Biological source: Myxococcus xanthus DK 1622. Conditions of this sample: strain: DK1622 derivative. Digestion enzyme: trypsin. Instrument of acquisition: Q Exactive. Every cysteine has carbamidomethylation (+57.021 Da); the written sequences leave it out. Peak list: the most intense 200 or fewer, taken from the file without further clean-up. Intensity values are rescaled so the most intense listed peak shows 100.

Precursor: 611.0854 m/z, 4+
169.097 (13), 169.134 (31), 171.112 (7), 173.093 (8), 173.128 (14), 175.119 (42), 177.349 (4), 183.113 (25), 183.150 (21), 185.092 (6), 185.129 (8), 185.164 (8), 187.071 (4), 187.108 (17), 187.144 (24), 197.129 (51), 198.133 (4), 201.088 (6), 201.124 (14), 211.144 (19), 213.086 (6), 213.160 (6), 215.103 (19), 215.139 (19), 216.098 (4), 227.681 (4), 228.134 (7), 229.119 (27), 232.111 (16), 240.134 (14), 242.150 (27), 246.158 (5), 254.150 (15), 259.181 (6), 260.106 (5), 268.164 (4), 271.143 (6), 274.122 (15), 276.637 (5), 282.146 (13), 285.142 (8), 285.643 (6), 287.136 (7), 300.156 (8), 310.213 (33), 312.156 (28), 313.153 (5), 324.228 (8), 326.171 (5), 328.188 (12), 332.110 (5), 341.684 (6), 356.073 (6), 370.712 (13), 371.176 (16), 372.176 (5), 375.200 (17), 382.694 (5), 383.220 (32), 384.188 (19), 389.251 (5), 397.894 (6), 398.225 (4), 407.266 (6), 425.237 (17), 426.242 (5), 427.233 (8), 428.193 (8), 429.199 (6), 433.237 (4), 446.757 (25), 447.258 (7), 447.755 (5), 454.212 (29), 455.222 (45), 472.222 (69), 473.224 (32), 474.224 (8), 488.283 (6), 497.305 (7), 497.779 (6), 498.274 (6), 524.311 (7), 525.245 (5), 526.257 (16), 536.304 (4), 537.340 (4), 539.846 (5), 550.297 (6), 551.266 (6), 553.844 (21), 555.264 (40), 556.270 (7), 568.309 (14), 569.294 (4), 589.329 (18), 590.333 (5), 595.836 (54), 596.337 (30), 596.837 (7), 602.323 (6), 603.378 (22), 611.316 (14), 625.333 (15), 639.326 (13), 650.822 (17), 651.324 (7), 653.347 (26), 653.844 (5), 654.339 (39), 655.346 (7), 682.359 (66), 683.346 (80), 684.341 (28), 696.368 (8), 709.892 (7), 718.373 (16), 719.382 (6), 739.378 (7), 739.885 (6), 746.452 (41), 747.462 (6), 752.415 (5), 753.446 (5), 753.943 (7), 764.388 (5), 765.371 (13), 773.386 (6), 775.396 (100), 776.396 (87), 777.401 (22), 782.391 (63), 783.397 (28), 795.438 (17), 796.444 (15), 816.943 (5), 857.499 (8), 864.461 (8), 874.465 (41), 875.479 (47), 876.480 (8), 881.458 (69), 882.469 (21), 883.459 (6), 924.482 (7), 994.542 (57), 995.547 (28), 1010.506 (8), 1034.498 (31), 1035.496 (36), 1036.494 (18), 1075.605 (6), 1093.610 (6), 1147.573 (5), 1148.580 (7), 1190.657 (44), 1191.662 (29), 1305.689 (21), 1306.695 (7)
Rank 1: AAVPASGAALDVLDPVLVQVGDHAR 99%
Chemical formula: C107H177N31O34
Calculated monoisotopic mass: 2440.3074 Da
Protein's organism: Myxococcus xanthus
Neutral mass: 2440.312 Da
Stretches of unproven order: A1-V3, P4-A8, G21-D22
Fragment ions: y1 +R (175.119), y2 +A (246.158), y3 +H (383.220), y5 +GD (555.264), y6 +V (654.339), y7 +Q (782.391), y8 +V (881.458), y9 +L (994.542), y9(2+) (497.779), y10 +V (1093.610), y11 +P (1190.657), y11(2+) (595.836), y12 +D (1305.689), y12(2+) (653.347), y13(2+) +L (709.892), y15(2+) +DV (816.943), b3 +AAV (242.150), b8 (625.333), b9 +A (696.368), b11 +LD (924.482), y7-18 (764.388), y7-17 (765.371), y7-18(2+) (382.694), y10-18 (1075.605), internal-ASG (216.098), internal-AVP (268.164), internal-ASGA (287.136), internal-PVL (310.213), internal-DPV (312.156), internal-PASG (313.153), internal-LDP (326.171), internal-LDV (328.188), internal-PASGA (384.188), internal-VLDP (425.237), internal-PASGAA (455.222), internal-PVLVQ (537.340), internal-VLDP isotope (426.242), y5 isotope (556.270), y11(2+) isotope (596.337), y11(2+) 2nd isotope (596.837), y12(2+) isotope (653.844), y6 isotope (655.346), y7 isotope (783.397), y8 isotope (882.469), y9 isotope (995.547), y11 isotope (1191.662), y12 isotope (1306.695)
Another precursor seems to contribute: EAVEPLITLATDDTVEPFLNKK [z=4] - b2 (201.088), b3 (300.156), y3 (389.251), b4 (429.199), y6 (746.452), b7 (752.415)